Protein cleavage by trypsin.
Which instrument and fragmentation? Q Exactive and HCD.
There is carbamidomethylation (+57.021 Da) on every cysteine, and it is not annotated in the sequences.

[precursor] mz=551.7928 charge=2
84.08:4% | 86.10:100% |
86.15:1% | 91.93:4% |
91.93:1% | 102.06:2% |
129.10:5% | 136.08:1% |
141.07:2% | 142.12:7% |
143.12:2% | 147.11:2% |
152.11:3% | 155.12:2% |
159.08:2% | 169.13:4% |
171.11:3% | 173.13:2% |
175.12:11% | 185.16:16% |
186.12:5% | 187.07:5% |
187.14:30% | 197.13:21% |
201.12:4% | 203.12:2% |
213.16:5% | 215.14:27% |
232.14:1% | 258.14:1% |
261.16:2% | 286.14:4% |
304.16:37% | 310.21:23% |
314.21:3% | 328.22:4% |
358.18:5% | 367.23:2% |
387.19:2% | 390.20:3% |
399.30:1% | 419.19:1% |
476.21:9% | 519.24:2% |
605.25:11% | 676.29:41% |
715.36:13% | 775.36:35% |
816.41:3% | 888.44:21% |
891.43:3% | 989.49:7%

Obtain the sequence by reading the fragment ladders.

The precursor sits at m/z 551.7928 with charge 2+, so the neutral mass is 1101.571 Da.

y series, reading in from the C-terminus, initial value water plus a proton (19.018):
y1 175.12: +156.10 = R
y2 304.16: +129.04 = E
y3 419.19: +115.03 = D
y4 476.21: +57.02 = G
y5 605.25: +129.04 = E
y6 676.29: +71.04 = A
y7 775.36: +99.07 = V
y8 888.44: +113.08 = L/I
y9 989.49: +101.05 = T
From the last y ion to the intact peptide (MH+): 113.09 = L/I

In the b series, reading runs from the N-terminus and begins at a proton (1.007):
b2 215.14: +214.13 = possibly L/I + T
b3 328.22: +113.08 = L/I

The matched sequence, ITIVAEGDER, has a theoretical mass of 1101.567 Da. The steps do not tell L from I, so the letters chosen there are not shown by the ladders.

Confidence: very high, 99%
Interpreted peaks:
175.12	y1
304.16	y2
419.19	y3
476.21	y4
605.25	y5
676.29	y6
775.36	y7
888.44	y8
989.49	y9
215.14	b2
328.22	b3
197.13	b2-H2O
310.21	b3-H2O
187.14	a2
143.12	int VA-CO
159.08	int EG-CO
171.11	int VA
185.16	int IV-CO
187.07	int EG
213.16	int IV
314.21	int TIV
86.10	L/I immonium
102.06	E immonium